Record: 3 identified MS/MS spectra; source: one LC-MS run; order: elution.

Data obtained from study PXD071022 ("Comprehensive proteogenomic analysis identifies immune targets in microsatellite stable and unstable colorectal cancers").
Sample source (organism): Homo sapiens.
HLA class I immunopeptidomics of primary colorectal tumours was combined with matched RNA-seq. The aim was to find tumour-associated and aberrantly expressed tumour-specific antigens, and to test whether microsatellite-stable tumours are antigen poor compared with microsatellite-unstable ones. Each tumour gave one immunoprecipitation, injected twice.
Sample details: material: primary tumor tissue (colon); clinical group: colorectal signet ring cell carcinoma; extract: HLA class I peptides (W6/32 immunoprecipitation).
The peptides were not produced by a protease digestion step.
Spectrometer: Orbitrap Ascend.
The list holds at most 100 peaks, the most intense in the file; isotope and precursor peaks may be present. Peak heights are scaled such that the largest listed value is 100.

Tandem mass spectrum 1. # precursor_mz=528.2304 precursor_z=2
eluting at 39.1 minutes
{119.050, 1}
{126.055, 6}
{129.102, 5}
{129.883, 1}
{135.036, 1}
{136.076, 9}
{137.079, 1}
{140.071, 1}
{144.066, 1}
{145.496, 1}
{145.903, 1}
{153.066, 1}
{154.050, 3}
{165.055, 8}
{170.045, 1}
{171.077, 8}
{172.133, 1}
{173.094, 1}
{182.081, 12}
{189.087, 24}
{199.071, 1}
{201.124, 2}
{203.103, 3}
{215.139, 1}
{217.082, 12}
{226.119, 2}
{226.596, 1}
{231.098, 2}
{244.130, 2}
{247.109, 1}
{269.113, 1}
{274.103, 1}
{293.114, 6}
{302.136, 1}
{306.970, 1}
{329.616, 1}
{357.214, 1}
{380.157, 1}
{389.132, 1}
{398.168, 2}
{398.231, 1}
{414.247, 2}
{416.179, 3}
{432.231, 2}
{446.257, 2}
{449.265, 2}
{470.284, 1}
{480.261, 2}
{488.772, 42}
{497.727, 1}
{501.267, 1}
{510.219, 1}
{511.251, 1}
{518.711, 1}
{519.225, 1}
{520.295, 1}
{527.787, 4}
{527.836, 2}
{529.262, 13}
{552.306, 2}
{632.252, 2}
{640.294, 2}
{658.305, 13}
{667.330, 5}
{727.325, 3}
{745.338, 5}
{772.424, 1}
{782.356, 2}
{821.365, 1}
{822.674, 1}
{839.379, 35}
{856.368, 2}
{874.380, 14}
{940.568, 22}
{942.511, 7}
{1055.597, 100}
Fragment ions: 136.076 -> Y immonium; 137.079 -> Y immonium iso1; 182.081 -> y1; 189.087 -> a2; 199.071 -> b2-H2O; 217.082 -> b2; 274.103 -> b3; 293.114 -> y2-H2O; 357.214 -> DKI internal; 389.132 -> b4; 416.179 -> GDDK internal; 519.225 -> p-H2O++; 552.306 -> y4; 632.252 -> b6; 667.330 -> y5; 727.325 -> b7-H2O; 745.338 -> b7; 782.356 -> y6; 821.365 -> y7-H2O; 839.379 -> y7; 856.368 -> b8-H2O; 874.380 -> b8
Candidates:
* SEGDDKIEY | 0.99
Mass error: +0.7 ppm; Intensity explained: 33%; Cleavages seen: 7 of 8; Stretches of unproven order: S1-E2

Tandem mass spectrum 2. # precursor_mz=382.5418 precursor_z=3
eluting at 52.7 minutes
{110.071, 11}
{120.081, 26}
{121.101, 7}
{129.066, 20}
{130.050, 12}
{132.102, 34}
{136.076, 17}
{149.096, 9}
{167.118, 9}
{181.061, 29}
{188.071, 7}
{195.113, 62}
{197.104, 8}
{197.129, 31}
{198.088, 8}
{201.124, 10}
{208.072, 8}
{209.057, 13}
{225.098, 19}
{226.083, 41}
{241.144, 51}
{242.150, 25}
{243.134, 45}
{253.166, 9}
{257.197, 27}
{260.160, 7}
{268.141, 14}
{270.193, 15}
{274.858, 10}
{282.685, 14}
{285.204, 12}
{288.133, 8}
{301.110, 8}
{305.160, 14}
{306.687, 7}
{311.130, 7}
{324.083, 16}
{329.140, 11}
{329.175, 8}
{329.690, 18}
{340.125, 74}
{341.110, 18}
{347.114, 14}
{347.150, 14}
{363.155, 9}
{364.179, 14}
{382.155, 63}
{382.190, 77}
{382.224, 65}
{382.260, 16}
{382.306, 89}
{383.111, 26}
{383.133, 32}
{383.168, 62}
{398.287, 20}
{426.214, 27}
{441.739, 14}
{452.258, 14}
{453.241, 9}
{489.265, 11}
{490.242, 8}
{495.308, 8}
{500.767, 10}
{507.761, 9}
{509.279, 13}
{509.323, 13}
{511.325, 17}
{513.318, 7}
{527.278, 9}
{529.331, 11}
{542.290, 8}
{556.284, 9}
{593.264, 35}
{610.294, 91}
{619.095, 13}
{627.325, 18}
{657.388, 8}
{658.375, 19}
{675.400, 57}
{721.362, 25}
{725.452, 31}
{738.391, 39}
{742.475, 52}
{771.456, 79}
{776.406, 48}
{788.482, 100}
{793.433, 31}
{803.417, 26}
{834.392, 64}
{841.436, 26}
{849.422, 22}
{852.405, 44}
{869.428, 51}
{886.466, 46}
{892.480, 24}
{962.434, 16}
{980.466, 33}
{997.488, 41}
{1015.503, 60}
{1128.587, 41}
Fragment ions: 132.102 -> y1; 225.098 -> b2-H2O; 226.083 -> b2-NH3; 242.150 -> y2-H2O; 243.134 -> y2-NH3; 260.160 -> y2; 305.160 -> b5-H2O++; 329.690 -> y5-NH3++; 340.125 -> b3-H2O; 341.110 -> b3-NH3; 398.287 -> LRK internal; 452.258 -> y7++; 500.767 -> y8-NH3++; 507.761 -> b8++; 509.279 -> y8++; 513.318 -> DLRK internal; 529.331 -> LRKM internal; 610.294 -> b5-NH3; 627.325 -> b5; 658.375 -> y5-NH3; 675.400 -> y5; 738.391 -> b6-NH3; 771.456 -> y6-NH3; 788.482 -> y6; 869.428 -> b7-NH3; 886.466 -> b7; 997.488 -> b8-NH3
Candidates:
* QNDLRKMQL | 0.99
Mass error: +1.1 ppm; Intensity explained: 35%; Cleavages seen: 7 of 8; Stretches of unproven order: K6-M7

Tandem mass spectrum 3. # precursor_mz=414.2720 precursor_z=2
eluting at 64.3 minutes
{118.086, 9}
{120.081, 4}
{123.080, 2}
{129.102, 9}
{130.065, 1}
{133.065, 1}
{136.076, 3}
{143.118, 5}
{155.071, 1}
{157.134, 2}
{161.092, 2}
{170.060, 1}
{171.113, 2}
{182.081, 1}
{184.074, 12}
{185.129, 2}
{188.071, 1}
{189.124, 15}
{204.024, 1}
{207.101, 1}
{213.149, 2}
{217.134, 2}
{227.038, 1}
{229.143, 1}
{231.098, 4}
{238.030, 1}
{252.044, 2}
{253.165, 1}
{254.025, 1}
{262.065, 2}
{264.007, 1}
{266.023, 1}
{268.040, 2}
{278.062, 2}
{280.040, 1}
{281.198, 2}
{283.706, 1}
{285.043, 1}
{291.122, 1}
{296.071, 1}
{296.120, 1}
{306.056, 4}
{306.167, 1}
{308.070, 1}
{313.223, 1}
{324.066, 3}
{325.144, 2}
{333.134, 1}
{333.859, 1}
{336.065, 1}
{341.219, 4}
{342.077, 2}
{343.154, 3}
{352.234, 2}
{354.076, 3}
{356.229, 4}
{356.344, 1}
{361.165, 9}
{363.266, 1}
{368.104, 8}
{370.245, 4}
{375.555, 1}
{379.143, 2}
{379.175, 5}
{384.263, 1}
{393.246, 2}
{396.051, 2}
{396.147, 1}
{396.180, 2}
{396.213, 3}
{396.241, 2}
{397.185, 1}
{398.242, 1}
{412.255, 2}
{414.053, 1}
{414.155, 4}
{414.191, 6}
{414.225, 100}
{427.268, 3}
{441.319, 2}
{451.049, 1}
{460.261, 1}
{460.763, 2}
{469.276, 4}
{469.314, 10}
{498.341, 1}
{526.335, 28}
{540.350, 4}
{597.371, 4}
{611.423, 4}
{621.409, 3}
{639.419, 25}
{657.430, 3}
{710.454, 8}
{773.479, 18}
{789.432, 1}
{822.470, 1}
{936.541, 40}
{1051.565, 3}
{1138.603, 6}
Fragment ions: 118.086 -> y1; 143.118 -> a2; 171.113 -> b2; 189.124 -> y2; 281.198 -> b3-H2O; 313.223 -> LKA internal; 341.219 -> AGVI internal; 352.234 -> b4-H2O; 356.229 -> KAGV internal; 370.245 -> b4; 427.268 -> b5; 498.341 -> a6; 526.335 -> b6; 611.423 -> a7; 621.409 -> b7-H2O; 639.419 -> b7; 657.430 -> y7; 710.454 -> b8
Candidates:
* GLKAGVIAV | 0.99
Mass error: +2.2 ppm; Intensity explained: 26%; Cleavages seen: 6 of 8; Stretches of unproven order: G1-L2, K3-A4